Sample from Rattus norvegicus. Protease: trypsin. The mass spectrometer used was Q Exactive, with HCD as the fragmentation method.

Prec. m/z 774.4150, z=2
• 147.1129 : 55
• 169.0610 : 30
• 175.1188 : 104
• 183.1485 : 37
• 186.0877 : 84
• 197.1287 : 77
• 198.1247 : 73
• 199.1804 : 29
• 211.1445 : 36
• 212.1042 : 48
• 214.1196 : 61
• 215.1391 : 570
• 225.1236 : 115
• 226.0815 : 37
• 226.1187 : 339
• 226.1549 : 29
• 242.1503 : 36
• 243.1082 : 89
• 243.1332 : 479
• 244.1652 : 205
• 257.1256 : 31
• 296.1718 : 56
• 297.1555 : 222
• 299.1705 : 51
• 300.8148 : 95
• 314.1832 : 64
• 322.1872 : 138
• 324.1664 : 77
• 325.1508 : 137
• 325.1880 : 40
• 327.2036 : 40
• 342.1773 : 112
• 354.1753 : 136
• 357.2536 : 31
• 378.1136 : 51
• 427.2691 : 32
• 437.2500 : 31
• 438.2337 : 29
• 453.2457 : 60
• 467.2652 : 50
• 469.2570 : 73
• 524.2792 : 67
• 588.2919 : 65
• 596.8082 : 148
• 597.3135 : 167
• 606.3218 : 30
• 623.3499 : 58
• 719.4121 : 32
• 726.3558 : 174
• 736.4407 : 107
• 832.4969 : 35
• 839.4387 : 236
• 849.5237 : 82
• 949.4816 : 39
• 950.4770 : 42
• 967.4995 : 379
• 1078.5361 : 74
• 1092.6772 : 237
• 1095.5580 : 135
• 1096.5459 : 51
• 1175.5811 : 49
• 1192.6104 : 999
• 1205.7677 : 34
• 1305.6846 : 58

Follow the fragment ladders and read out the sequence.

The precursor appears at m/z 774.4150 with charge 2+; its neutral mass is 1546.815 Da.

y ladder (C-terminus first), start = water + proton (19.018):
y1 175.1188: +156.1010 = R
y2 322.1872: +147.0684 = F
y3 469.2570: +147.0698 = F
y4 597.3135: +128.0565 = Q
y5 726.3558: +129.0423 = E
y6 839.4387: +113.0829 = L/I
y7 967.4995: +128.0608 = Q
y8 1095.5580: +128.0585 = Q
y9 1192.6104: +97.0524 = P
y10 1305.6846: +113.0742 = L/I
Interval from the last y ion to the full peptide (MH+): 242.14 = a gap consistent with E + L/I, or K + N

Combined: <gap 242.14>LPQQLEQFFR. These steps give only the mass of each gap. Read L as L or I.

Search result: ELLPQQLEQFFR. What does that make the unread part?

242.14 = EL (calculated 242.127)
The peptide's calculated mass is 1546.814 Da.

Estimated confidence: almost certain, 99%
Ions assigned: y1 = 175.1188 | int. LP-CO = 183.1485 | int. PQ-CO = 198.1247 | int. LP = 211.1445 | a2 = 215.1391 | b2-H2O = 225.1236 | int. PQ = 226.1187 | int. QL = 242.1503 | b2 = 243.1332 | int. QQ = 257.1256 | y2 = 322.1872 | int. PQQ = 354.1753 | y3 = 469.2570 | y9-NH3++ = 588.2919 | y9++ = 596.8082 | y4 = 597.3135 | y5 = 726.3558 | y6 = 839.4387 | y7-H2O = 949.4816 | y7-NH3 = 950.4770 | y7 = 967.4995 | y8-NH3 = 1078.5361 | y8 = 1095.5580 | y9-NH3 = 1175.5811 | y9 = 1192.6104 | y10 = 1305.6846